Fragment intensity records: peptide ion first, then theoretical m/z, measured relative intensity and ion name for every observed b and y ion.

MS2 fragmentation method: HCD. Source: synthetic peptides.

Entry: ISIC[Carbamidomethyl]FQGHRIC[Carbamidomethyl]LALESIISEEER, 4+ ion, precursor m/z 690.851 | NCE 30
175.119 7 y_1
201.123 9 b_2
304.162 9 y_2
325.143 2 y_5^2
381.685 10 y_6^2
433.204 12 y_3
519.599 3 b_13^3
562.247 17 y_4
600.308 2 b_15^3
629.319 3 b_16^3
649.279 100 y_5
686.834 5 b_11^2
743.376 10 b_12^2
762.363 60 y_6
778.895 34 b_13^2
835.437 24 b_14^2
875.447 5 y_7
899.958 37 b_15^2
943.474 52 b_16^2
962.479 5 y_8
1000.016 9 b_17^2
1099.547 2 b_9

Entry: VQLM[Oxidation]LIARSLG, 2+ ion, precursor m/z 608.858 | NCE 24
189.123 13 y_2
228.134 100 b_2
276.155 4 y_3
341.218 18 b_3
432.257 16 y_4
438.752 2 y_8^2
471.284 17 b_8^2
488.254 17 b_4
495.294 33 y_9^2
503.294 36 y_5
514.800 57 b_9^2
559.324 19 y_10^2
571.342 15 b_10^2
601.338 20 b_5
616.378 47 y_6
714.422 9 b_6
729.462 33 y_7
785.459 5 b_7
876.497 26 y_8
941.560 5 b_8
989.581 78 y_9
1028.592 11 b_9

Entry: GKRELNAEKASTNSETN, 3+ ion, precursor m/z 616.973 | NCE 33
133.061 100 y_1
234.108 83 y_2
342.225 2 b_3
349.701 1 b_6^2
363.151 1 y_3
385.219 3 b_7^2
449.741 6 b_8^2
471.267 2 b_4
513.788 10 b_9^2
549.307 14 b_10^2
584.352 5 b_5
592.823 7 b_11^2
643.347 7 b_12^2
698.394 7 b_6
700.368 22 b_13^2
743.884 21 b_14^2
769.432 6 b_7
808.405 48 b_15^2
832.398 2 y_15^2
858.929 20 b_16^2
898.474 17 b_8
1026.569 4 b_9
1097.606 3 b_10
1184.638 1 b_11

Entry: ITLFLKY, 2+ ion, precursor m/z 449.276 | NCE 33
182.081 14 y_1
215.139 74 b_2
310.176 100 y_2
328.223 2 b_3
423.260 38 y_3
475.292 14 b_4
570.329 38 y_4
683.413 36 y_5
784.460 38 y_6

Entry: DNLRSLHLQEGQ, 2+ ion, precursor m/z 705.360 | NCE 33
147.076 26 y_1
204.098 18 y_2
230.077 9 b_2
333.140 9 y_3
418.722 100 b_7^2
461.199 10 y_4
475.264 33 b_8^2
499.262 8 b_4
539.294 53 b_9^2
574.283 5 y_5
586.294 7 b_5
590.825 1 y_10^2
603.815 29 b_10^2
632.326 16 b_11^2
647.847 4 y_11^2
699.378 28 b_6
711.342 7 y_6
836.437 44 b_7
949.521 23 b_8
1067.559 1 y_9
1077.580 6 b_9
1206.623 1 b_10
1263.644 1 b_11

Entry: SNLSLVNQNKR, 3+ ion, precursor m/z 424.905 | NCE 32
175.119 17 y_1
202.082 64 b_2
273.161 1 y_4^2
303.214 4 y_2
315.166 4 b_3
330.183 29 y_5^2
379.717 48 y_6^2
417.257 14 y_3
436.259 36 y_7^2
479.775 50 y_8^2
536.317 16 y_9^2
545.315 22 y_4
593.339 1 y_10^2
659.358 100 y_5
758.427 53 y_6
871.511 10 y_7
958.543 10 y_8